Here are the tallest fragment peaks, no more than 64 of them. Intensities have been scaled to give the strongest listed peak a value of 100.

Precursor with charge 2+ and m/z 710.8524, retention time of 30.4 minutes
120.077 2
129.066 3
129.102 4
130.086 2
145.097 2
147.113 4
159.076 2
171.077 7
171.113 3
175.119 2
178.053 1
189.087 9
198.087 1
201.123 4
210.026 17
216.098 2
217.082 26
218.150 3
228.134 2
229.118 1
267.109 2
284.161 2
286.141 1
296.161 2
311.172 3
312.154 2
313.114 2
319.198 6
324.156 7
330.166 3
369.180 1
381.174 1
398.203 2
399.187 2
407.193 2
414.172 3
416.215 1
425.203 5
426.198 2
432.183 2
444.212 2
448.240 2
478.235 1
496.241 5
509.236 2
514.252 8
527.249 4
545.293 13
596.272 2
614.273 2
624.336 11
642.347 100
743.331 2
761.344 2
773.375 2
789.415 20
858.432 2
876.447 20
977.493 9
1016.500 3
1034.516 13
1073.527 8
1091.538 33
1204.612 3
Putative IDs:
1. TDLGGTSFPPETAK (near certain, 99%)
Calculated mass: 1419.6882 Da
Cleavages seen: 12 of 13
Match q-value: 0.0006
Organism: Candidatus Methylomirabilis
Neutral mass: 1419.690 Da
Order taken from the database: T1-D2
Fragment assignments:
y1-H2O 129.102
y1-NH3 130.086
y1 147.113
int. GT 159.076
int. LG 171.113
a2 189.087
int. GGT-H2O 198.087
y2-NH3 201.123
int. GGT 216.098
b2 217.082
y2 218.150
int. LGG 228.134
int. DL 229.118
int. DLG 286.141
b3-H2O 312.154
y3 319.198
int. PPE 324.156
b3 330.166
b4-H2O 369.180
int. PETA 399.187
a5 416.215
int. PPET 425.203
b5-H2O 426.198
b5 444.212
y4 448.240
int. PPETA 496.241
b6-H2O 527.249
y5 545.293
b7-H2O 614.273
y6-H2O 624.336
y6 642.347
b8-H2O 761.344
y7 789.415
y8-H2O 858.432
y8 876.447
y9 977.493
y10-H2O 1016.500
y10 1034.516
y11-H2O 1073.527
y11 1091.538
y12 1204.612

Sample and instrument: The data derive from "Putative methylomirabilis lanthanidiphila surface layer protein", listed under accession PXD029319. The sample analysed here came from Candidatus Methylomirabilis lanthanidiphila. Sample details: material: enriched S-layer patches from bioreactor enrichment culture; medium: nitrite mineral medium with methane; extract: S-layer enrichment (SDS boiling, ultracentrifugation). Proteins were subjected to digestion with trypsin. Run on Q Exactive.